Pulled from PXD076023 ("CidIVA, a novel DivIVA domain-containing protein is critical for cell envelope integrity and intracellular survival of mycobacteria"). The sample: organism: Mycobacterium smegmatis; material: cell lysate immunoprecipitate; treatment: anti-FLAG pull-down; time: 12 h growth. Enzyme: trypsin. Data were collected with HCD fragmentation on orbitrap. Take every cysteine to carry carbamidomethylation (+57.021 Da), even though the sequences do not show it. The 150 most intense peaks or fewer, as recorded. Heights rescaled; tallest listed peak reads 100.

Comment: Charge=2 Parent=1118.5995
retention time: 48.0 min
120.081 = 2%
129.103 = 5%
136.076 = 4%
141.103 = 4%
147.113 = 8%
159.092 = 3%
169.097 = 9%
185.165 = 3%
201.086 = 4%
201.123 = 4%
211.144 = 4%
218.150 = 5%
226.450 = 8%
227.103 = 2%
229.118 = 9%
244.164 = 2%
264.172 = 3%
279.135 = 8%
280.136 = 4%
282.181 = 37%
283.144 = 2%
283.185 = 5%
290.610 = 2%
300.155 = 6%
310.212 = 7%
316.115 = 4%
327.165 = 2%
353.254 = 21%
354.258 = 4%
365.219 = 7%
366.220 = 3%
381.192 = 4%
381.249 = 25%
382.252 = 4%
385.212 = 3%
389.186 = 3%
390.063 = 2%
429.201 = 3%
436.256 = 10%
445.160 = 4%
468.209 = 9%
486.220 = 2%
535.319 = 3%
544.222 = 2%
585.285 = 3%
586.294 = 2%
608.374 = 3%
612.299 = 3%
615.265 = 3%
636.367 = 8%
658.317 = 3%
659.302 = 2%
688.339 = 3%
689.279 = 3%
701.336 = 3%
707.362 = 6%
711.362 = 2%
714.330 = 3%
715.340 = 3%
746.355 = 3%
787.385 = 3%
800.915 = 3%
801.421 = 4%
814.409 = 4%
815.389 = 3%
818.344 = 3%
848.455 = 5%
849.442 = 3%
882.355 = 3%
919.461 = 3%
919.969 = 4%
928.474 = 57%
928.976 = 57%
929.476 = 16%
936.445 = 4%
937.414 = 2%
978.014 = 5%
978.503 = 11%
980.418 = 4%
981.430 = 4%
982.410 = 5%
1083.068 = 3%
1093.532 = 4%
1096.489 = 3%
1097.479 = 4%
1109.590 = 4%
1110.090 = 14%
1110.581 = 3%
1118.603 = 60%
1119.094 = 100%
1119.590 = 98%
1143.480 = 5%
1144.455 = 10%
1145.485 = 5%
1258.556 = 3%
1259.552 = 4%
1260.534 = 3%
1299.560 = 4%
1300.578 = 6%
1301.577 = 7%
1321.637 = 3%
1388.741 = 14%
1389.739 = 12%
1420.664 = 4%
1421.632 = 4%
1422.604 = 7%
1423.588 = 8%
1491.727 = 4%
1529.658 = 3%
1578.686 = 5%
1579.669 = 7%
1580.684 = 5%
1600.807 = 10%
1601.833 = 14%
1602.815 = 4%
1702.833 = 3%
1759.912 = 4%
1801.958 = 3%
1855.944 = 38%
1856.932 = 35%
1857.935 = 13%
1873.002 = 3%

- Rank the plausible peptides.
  {"APLVPGTPDPVKDADEVVAFAK": "99%"}

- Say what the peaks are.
  y1 (147.113), y2 (218.150), y3 (365.219), y4 (436.256), y13 (1388.741), y15 (1600.807), y15²⁺ (800.915), y18 (1855.944), y18²⁺ (928.474), y19²⁺ (978.014), y21²⁺ (1083.068), b2 (169.097), b3 (282.181), b4 (381.249), b6 (535.319), b7 (636.367), b9 (848.455), b16 (1602.815), y1-H2O (129.103), y2-NH3 (201.123), y18-H2O²⁺ (919.461), y18-NH3²⁺ (919.969), b3-H2O (264.172), a2 (141.103), a4 (353.254), a7 (608.374), prec-H2O²⁺ (1109.590), prec-NH3²⁺ (1110.090), prec²⁺ (1118.603), PL internal (211.144), EV internal (229.118), PLV internal (310.212), ADE internal (316.115), PGTPD internal (468.209), immonium F (120.081), b3 isotope (283.185), a4 isotope (354.258), y3 isotope (366.220), b4 isotope (382.252), y15²⁺ isotope (801.421), y18²⁺ isotope (928.976), y18²⁺ 2nd isotope (929.476), y13 isotope (1389.739)